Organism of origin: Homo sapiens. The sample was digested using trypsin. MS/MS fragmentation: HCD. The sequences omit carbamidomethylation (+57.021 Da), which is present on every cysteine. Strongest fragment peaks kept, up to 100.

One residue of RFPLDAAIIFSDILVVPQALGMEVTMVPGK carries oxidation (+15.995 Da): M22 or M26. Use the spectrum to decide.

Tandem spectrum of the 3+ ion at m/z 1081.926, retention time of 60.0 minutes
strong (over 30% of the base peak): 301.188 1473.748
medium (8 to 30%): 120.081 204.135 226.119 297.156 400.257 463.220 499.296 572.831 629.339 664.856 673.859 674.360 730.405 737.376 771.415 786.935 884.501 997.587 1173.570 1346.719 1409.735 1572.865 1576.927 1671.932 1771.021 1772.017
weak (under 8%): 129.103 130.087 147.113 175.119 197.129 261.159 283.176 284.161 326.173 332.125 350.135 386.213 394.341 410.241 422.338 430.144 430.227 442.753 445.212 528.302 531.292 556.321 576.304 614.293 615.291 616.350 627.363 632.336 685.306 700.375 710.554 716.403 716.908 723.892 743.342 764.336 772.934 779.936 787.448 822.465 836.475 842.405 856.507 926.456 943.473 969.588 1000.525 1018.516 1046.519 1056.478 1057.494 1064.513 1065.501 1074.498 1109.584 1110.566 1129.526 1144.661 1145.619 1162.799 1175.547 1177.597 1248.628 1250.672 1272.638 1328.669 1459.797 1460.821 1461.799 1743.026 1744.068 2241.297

The peptide is RFPLDAAIIFSDILVVPQALGM[Oxidation]EVTMVPGK; the site is M22. Fits M22, not M26: y5 at 531.292 and y6 at 632.336.

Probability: 0.98
Labelled peaks: 120.081 is immonium F, 129.103 is y1-H2O, 130.087 is y1-NH3, 147.113 is y1, 197.129 is int(VP), 204.135 is y2, 226.119 is int(PQ), 261.159 is int(IF), 283.176 is y3-H2O, 284.161 is y3-NH3, 297.156 is int(PQA), 301.188 is y3, 326.173 is int(PLD), 332.125 is int(FSD-H2O), 350.135 is int(FSD), 386.213 is b7 2+, 400.257 is y4, 410.241 is int(PQAL), 442.753 is b8 2+, 463.220 is int(IFSD), 499.296 is b9 2+, 531.292 is y5, 572.831 is b10 2+, 614.293 is int(PQALGM[Oxidation]), 616.350 is b11 2+, 629.339 is b5, 632.336 is y6, 664.856 is b12-H2O 2+, 673.859 is b12 2+, 674.360 is b12 2+ iso1, 700.375 is b6, 730.405 is b13 2+, 737.376 is y14 2+, 771.415 is b7, 786.935 is b14 2+, 836.475 is b15 2+, 856.507 is a8, 884.501 is b8, 969.588 is a9, 997.587 is b9, 1064.513 is y10, 1144.661 is b10, 1177.597 is y11, 1248.628 is y12, 1346.719 is b12, 1459.797 is b13, 1461.799 is y28-H2O 2+, 1473.748 is y14, 1572.865 is b14, 1671.932 is b15, 1743.026 is a16, 1771.021 is b16, 1772.017 is b16 iso1